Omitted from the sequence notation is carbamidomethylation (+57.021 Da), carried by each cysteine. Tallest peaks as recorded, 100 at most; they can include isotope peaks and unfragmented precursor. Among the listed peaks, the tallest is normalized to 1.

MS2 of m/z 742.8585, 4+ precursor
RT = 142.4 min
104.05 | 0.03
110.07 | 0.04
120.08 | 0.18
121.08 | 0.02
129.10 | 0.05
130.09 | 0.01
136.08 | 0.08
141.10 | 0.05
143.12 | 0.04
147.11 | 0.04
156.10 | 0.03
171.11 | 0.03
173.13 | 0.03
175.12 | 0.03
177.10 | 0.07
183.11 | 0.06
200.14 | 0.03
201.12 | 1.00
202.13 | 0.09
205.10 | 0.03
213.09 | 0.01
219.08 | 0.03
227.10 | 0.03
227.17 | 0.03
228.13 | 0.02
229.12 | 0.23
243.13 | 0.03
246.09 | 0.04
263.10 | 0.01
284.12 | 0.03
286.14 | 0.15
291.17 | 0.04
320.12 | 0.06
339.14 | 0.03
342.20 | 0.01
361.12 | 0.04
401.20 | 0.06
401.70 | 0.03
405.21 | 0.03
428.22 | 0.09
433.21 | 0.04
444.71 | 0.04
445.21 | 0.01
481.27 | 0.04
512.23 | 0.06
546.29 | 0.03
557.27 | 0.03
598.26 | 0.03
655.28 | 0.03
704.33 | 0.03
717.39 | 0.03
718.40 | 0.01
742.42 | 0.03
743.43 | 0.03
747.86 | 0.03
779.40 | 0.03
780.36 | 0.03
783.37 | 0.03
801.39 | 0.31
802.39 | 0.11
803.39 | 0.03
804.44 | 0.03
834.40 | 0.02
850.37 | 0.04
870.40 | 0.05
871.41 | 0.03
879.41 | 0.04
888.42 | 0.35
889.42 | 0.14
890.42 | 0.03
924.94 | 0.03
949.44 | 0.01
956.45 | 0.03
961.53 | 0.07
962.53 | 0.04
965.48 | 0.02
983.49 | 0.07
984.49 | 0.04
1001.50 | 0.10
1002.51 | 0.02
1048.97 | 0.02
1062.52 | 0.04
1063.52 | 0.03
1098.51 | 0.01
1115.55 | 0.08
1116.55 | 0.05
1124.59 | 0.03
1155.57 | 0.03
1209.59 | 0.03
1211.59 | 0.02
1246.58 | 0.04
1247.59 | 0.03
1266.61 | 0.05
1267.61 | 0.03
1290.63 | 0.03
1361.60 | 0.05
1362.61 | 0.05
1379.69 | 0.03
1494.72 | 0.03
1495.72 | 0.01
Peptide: DLGFDLLVHSNPEGIDMNISPFEHGSK (confidence 98%)
Mods: none
Formula: C131H198N34O43S
Monoisotopic mass: 2967.4073 Da
Mass error: -0.8 ppm
Share of listed intensity explained: 78%
Cleavages seen: 16 of 26
Ions assigned: 201.12 a2+, 888.42 y8+, 801.39 y7+, 229.12 b2+, 120.08 F immonium, 286.14 b3+, 889.42 y8+ isotope, 802.39 y7+ isotope, 1001.50 y9+, 202.13 a2+ isotope, 428.22 y4+, 1115.55 y10+, 983.49 y9-H2O+, 177.10 internal GF-CO, 401.20 y7++, 320.12 internal GFD, 512.23 internal PEGID, 129.10 y1-H2O+, 1361.60 y12+, 1116.55 y10+ isotope, 1362.61 y12+ isotope, 1246.58 y11+, 110.07 H immonium, 291.17 y3+, 147.11 y1+, 143.12 internal LG-CO, 984.49 y9-H2O+ isotope, 444.71 y8++, 879.41 y16++, 246.09 internal MN, 433.21 b4+, 361.12 internal DMN, 401.70 y7++ isotope, 557.27 y5+, 1247.59 y11+ isotope, 284.12 internal PEG, 890.42 y8+ 2nd isotope, 803.39 y7+ 2nd isotope, 747.86 b14++, 704.33 y6+, 227.10 internal PE, 104.05 M immonium, 200.14 internal NI-CO, 655.28 internal PFEHGS, 783.37 y7-H2O+, 339.14 internal HSN, 171.11 internal LG, 1494.72 b14+, 205.10 internal GF, 405.21 a4+, 227.17 internal LL, 1211.59 b11+, 1002.51 y9+ isotope, 228.13 internal NI, 121.08 F immonium isotope, 342.20 internal DLL, 1495.72 b14+ isotope, 130.09 y1-NH3+, 445.21 y8++ isotope, 263.10 internal FD, 1098.51 y10-NH3+

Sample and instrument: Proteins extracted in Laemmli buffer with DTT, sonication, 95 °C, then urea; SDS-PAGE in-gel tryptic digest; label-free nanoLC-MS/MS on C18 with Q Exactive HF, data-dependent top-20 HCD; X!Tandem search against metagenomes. Experimental condition: organism: microbial mat metagenome (Epsilon- and Gammaproteobacteria); material: filamentous microbial biofilm; setting: shallow-water marine gas vent, about 3 m depth; extract: total protein, Laemmli buffer and urea, in-gel trypsin digest; method: label-free nanoLC-MS/MS, C18, Q Exactive HF, data-dependent acquisition. Protease for the digest: trypsin.